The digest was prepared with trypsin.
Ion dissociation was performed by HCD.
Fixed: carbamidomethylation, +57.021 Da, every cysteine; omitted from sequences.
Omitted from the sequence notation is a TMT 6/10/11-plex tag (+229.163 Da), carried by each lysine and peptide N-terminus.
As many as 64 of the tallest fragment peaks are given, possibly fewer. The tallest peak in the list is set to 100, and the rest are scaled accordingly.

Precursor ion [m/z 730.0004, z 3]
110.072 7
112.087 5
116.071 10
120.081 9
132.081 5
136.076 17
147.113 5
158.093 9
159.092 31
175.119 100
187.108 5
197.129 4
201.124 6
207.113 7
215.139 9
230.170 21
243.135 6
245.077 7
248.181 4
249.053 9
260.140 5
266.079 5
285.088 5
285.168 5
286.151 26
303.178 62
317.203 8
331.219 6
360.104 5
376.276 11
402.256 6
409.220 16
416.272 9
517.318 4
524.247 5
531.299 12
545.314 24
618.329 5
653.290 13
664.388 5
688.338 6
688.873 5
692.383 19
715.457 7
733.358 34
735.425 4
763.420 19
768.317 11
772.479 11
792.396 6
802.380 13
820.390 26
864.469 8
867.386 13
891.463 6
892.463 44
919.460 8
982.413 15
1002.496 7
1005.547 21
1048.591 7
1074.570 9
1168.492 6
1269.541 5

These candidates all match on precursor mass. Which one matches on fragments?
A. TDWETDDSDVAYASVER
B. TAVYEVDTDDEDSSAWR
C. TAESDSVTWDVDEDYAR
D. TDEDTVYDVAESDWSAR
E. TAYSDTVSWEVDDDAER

The answer is C. Counting the matched b and y ions gives 2 for A, 5 for B, 16 for C, 3 for D and 3 for E.

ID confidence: 99%
Fragment ions: y1 = 175.119, y3 = 409.220, y4 = 524.247, y5 = 653.290, y6 = 768.317, y7 = 867.386, y8 = 982.413, y9 = 1168.492, y10 = 1269.541, b1 = 331.219, b2 = 402.256, b3 = 531.299, b4 = 618.329, b5 = 733.358, b6 = 820.390, b7 = 919.460, y1-NH3 = 158.093, b6-H2O = 802.380, b8-H2O = 1002.496, a6 = 792.396, a7 = 891.463, internal SV = 187.108, internal VT = 201.124, internal DE = 245.077, internal DED = 360.104, imm. R-NH3 = 112.087, imm. Y = 136.076, imm. W = 159.092, cleaved tag = 230.170